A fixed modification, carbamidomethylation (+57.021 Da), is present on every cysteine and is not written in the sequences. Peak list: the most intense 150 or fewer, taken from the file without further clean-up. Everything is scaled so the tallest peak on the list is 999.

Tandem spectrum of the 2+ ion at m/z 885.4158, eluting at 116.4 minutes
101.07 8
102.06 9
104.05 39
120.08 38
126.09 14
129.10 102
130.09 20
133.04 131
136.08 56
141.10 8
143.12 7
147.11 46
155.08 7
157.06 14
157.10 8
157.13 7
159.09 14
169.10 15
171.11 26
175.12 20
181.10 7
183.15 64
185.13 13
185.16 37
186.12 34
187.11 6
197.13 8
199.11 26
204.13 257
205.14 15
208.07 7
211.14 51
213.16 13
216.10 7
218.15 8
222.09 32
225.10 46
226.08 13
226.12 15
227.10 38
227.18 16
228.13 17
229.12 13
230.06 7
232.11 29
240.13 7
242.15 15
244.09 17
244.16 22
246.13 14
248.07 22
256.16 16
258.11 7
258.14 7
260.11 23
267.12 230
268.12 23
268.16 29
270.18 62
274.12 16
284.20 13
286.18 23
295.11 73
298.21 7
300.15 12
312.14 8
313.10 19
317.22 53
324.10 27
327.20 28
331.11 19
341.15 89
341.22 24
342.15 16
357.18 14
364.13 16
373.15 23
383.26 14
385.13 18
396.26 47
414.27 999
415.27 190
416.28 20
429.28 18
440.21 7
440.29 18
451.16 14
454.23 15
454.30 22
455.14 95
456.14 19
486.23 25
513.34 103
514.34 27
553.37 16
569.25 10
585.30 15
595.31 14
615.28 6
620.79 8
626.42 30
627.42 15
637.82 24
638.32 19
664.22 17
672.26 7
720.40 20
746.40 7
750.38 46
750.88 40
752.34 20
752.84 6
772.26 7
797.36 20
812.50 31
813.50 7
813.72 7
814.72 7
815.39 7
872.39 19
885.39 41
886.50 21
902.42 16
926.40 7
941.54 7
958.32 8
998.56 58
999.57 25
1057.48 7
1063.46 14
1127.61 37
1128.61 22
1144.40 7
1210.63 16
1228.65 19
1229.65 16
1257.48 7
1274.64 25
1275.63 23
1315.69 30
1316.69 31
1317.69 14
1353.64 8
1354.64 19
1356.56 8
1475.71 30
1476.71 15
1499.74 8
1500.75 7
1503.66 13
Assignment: MYCSTEGEWLVPIGK (99%)
Modified residues: only the fixed ones; Chemical formula: C79H120N18O24S2; Calculated mass: 1768.8164 Da; Source protein: Ephrin type-A receptor 3 (EPHA3, P29320); Residues: 242-256; Protein's organism: Homo sapiens; Precursor neutral mass: 1768.817 Da
Assignments: y1 = 147.11, y2 = 204.13, y3 = 317.22, y4 = 414.27, y5 = 513.34, y6 = 626.42, y7 = 812.50, y8 = 941.54, y9 = 998.56, y10 = 1127.61, y11 = 1228.65, y12 = 1315.69, y13 = 1475.71, b2 = 295.11, b3 = 455.14, b6 = 772.26, b8 = 958.32, b9 = 1144.40, b10 = 1257.48, b11 = 1356.56, y1-H2O = 129.10, y1-NH3 = 130.09, y2-H2O = 186.12, y2-NH3 = 187.11, y4-H2O = 396.26, y11-H2O = 1210.63, a2 = 267.12, int(IG-CO) = 143.12, int(IG) = 171.11, int(PI-CO) = 183.15, int(LV-CO) = 185.16, int(VP) = 197.13, int(PI) = 211.14, int(LV) = 213.16, int(CS-H2O) = 230.06, int(CS) = 248.07, int(PIG) = 268.16, int(YC) = 324.10, int(GEW) = 373.15, int(GEWL) = 486.23, Imm-E = 102.06, Imm-M = 104.05, Imm-C(cam) = 133.04, Imm-Y = 136.08, Imm-W = 159.09, y2 isotope = 205.14, a2 isotope = 268.12, y4 isotope = 415.27, y4 2nd isotope = 416.28, b3 isotope = 456.14, y5 isotope = 514.34, y6 isotope = 627.42, y7 isotope = 813.50, y9 isotope = 999.57, y10 isotope = 1128.61, y11 isotope = 1229.65, y12 isotope = 1316.69, y12 2nd isotope = 1317.69, y13 isotope = 1476.71

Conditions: Sampled organism(s): Homo sapiens. Conditions of this sample: method: strong cation exchange fractionation; extract: strong cation exchange peptide fraction; fraction: SCX fraction 5. Protease: trypsin. Ions fragmented via HCD.